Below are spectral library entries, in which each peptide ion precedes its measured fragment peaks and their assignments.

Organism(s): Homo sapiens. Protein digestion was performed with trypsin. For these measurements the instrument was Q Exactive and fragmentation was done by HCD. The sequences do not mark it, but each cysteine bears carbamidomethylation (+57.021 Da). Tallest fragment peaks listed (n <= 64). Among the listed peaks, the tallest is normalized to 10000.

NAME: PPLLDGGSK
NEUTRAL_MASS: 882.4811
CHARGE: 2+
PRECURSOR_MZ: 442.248
mass/charge	rel_int	Annotation
101.071	411
102.055	392
110.071	1731
120.081	823
126.055	689
129.102	3638	y(1)-H2O
130.086	1387	y(1)-NH3
136.075	856
147.113	1799	y(1)
157.133	1097
167.081	860
167.118	372	a(2)
173.128	634
175.119	929
183.055	337
183.149	2646	internal-PL-CO
185.128	414
185.165	392
195.076	948
195.088	331
195.113	506	b(2)
197.071	406
197.128	640
200.139	507
201.123	338
211.144	1761	internal-PL
212.102	368
234.144	679	y(2)
259.074	489
288.202	404
303.888	378
308.197	592	b(3)
348.187	3215	y(4)
360.199	655
393.721	5679	y(8)++
404.216	328
404.706	616
421.280	423	b(4)
426.246	300
433.241	313	precursor-H2O++
435.688	371
439.254	963	internal-PLLD
463.214	1910	y(5)
497.256	551
536.307	1156	b(5)
558.286	497	y(6)-H2O
576.298	4668	y(6)
584.289	869
586.330	386
640.330	356
657.369	620
658.340	367
669.310	494
683.293	399
689.381	4800	y(7)
697.373	457
709.387	372	a(8)
733.311	367
737.383	415	b(8)
755.393	390
768.420	814	y(8)-H2O
786.433	10000	y(8)
825.431	396
863.391	433
Est. probability: 99%